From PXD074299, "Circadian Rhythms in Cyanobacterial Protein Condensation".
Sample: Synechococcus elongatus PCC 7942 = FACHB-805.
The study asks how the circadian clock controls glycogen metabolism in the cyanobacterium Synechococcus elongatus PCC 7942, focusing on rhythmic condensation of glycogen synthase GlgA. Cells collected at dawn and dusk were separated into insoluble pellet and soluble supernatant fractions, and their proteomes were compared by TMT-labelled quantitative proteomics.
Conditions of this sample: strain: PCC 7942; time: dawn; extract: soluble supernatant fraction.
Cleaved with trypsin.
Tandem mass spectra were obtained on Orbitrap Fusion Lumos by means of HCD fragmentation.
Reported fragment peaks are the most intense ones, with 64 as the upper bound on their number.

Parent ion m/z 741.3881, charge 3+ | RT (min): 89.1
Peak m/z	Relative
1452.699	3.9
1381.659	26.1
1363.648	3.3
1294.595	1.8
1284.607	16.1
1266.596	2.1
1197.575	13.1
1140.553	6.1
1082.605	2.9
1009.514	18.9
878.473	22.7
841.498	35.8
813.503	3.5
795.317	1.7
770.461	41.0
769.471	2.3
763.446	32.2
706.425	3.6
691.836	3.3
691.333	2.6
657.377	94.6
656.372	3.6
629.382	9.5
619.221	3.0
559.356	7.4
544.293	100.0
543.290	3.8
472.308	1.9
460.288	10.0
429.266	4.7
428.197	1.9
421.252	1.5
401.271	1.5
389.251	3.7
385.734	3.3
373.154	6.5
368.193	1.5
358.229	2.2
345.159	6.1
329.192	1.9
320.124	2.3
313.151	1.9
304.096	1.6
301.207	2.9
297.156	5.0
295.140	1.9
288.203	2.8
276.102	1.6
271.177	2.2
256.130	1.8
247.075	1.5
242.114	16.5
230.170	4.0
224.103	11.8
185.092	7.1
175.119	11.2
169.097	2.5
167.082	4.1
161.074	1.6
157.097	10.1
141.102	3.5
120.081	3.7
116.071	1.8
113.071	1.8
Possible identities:
* (+229.16)-AGADIIAPSGMMDGFVATIR (prob. 0.99)
Molecular formula: C94[13C]4H161N24[15N]O29S2 | Error: -0.6 ppm | Matched intensity: 93% | Backbone bonds with an ion: 19 of 19 | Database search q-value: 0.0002 | Protein match: Delta-aminolevulinic acid dehydratase (hemB, P43087) | Location: 160-179 | Organism: Synechococcus elongatus | Precursor neutral mass: 2221.142 Da | Order not shown by the fragments: none
Marked peaks: y(1) (175.119); y(2) (288.203); y(3) (389.251); y(4) (460.288); y(5) (559.356); y(6) (706.425); y(7) (763.446); y(8) (878.473); y(9) (1009.514); y(10) (1140.553); y(11) (1197.575); y(12) (1284.607); y(13) (1381.659); y(13)++ (691.333); y(14) (1452.699); b(1) (301.207); b(2) (358.229); b(3) (429.266); b(4) (544.293); b(5) (657.377); b(6) (770.461); b(7) (841.498); b(10) (1082.605); y(2)-NH3 (271.177); y(12)-H2O (1266.596); y(13)-H2O (1363.648); a(3) (401.271); a(5) (629.382); a(7) (813.503); internal-AP-CO (141.102); internal-PS-CO (157.097); internal-PS-H2O (167.082); internal-AP (169.097); internal-PS (185.092); internal-PSG-H2O (224.103); internal-PSG (242.114); internal-MD (247.075); internal-APS (256.130); internal-SGM (276.102); internal-MDG (304.096); internal-APSG (313.151); internal-DGF (320.124); internal-PSGM (373.154); internal-PSGMMD (619.221); immonium F (120.081); tag ion (230.170); y(13)++ 13C (691.836)